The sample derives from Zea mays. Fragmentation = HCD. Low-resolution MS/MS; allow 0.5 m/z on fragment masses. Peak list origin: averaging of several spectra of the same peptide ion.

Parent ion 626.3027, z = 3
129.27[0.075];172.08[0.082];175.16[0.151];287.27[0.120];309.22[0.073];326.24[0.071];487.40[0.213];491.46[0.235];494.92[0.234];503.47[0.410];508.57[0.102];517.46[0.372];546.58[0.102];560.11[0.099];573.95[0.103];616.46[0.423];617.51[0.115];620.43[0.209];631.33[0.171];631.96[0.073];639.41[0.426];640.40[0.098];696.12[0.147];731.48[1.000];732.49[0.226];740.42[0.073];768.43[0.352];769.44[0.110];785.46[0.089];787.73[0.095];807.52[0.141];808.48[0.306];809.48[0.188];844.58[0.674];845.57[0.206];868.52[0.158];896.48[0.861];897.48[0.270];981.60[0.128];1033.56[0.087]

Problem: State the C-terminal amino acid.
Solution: Arginine (R).

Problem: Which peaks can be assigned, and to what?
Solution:
731.48  y6
896.48  b7
844.58  y7
639.41  b5
616.46  y5
517.46  b8^2
768.43  b6
897.48  b7 iso1
491.46  y8^2
732.49  y6 iso1
487.40  y4
845.57  y7 iso1
631.33  b10^2
175.16  y1
696.12  b11^2
981.60  y8
287.27  b2-17
617.51  y5 iso1
769.44  b6 iso1
573.95  b9^2
546.58  y9-18^2
640.40  b5 iso1
787.73  y13^2 or b13^2
1033.56  b8
740.42  a6

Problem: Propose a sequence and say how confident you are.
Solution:
* FRYGDEQHLDEALQR (99%)

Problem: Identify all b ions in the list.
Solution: b5, b6, b7, b8, b9, b10 and b11.